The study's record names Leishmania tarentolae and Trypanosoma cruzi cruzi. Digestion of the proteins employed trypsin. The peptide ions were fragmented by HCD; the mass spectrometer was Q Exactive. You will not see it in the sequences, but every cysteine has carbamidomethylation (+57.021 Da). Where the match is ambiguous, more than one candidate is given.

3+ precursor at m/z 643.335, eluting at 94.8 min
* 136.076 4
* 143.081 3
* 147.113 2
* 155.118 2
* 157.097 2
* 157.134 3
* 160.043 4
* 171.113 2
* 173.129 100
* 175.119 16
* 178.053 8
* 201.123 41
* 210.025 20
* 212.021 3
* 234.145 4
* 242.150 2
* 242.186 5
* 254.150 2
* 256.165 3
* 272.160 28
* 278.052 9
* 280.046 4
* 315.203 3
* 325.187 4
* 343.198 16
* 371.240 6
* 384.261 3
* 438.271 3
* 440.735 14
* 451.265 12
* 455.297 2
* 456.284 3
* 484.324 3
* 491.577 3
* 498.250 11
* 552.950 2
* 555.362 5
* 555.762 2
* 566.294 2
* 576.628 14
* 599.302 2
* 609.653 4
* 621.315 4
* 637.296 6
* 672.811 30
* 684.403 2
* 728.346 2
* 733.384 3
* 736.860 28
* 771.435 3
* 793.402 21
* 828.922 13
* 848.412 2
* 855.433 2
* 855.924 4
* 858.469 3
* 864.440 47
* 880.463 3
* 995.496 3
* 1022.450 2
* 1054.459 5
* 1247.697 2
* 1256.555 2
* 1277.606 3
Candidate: TVAALKAYDDASRDIYR [confident, 99%]
Modified residues: none | Theoretical neutral mass: 1926.9799 Da | Explained intensity: 81% | Backbone bonds with an ion: 13 of 16 | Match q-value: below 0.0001 | Source protein: Mitochondrial RNA binding complex 1 subunit (LtaPh_3327400, A0A640KWS6) | Measured neutral mass: 1926.983 Da | Order not shown by the fragments: A11-R13, I15-Y16
Peak assignments: a2 at 173.129; y15²⁺ at 864.440; b2 at 201.123; y11²⁺ at 672.811; b3 at 272.160; y12²⁺ at 736.860; y13²⁺ at 793.402; b4 at 343.198; y1 at 175.119; y15³⁺ at 576.628; y7²⁺ at 440.735; y14²⁺ at 828.922; y3 at 451.265; y8²⁺ at 498.250; y10²⁺ at 637.296; int. LK at 242.186; y16³⁺ at 609.653; b4-H2O at 325.187; Y immonium at 136.076; y15-NH3²⁺ at 855.924; int. AALK at 384.261; int. AA at 143.081; y7 at 880.463; a4 at 315.203; b5-H2O at 438.271; int. AAL at 256.165; y8 at 995.496; b5 at 456.284; y15-H2O²⁺ at 855.433; y4 at 566.294; y10-NH3 at 1256.555; y14³⁺ at 552.950; int. VAA at 242.150; b3-H2O at 254.150; y12-NH3²⁺ at 728.346; int. VA at 171.113; y9²⁺ at 555.762